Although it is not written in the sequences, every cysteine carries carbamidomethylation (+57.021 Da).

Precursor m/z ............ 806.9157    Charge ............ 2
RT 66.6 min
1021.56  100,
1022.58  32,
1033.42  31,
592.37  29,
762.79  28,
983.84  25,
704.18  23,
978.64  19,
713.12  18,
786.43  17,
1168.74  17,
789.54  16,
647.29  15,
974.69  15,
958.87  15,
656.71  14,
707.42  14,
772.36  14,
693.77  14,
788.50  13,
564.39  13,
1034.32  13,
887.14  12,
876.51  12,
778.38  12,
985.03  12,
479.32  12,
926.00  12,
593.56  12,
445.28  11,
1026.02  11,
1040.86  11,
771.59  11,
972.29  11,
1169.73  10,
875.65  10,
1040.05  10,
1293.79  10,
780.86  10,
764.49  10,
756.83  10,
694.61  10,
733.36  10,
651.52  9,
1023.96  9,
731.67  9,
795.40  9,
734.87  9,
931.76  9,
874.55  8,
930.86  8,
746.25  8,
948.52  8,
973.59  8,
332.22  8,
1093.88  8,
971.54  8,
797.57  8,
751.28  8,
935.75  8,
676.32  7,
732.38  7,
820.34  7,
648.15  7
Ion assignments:
mz,ion
1021.56,y10+
1168.74,y11+ +F
332.22,b3+ +IAF
445.28,b4+ +L
592.37,b5+ +F
874.55,b8+ +PGQ
931.76,b9+ +G
1293.79,b12+ +SQF
564.39,a5+
593.56,b5+ M+1
1022.58,y10+ M+1
1169.73,y11+ M+1
Candidate sequences:
1. IAFLFPGQGSQFIGM | high
Formula: C77H113N17O19S
Monoisotopic mass: 1611.8119 Da
Mass error: +3.0 ppm
Explained intensity: 29%
Cleavages seen: 6 of 14
Termini: one end was not made by the enzyme

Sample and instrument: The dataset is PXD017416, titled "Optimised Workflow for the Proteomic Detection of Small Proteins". The material is from Bacillus subtilis subsp. subtilis str. 168. Conditions of this sample: strain: 168 trp+; material: cells (intracellular proteins); extract: Lys-C digest; method: LTQ Orbitrap Elite, CID. The peptide ions were fragmented by CID. Fragments were measured at unit resolution, so match them within 0.5 m/z.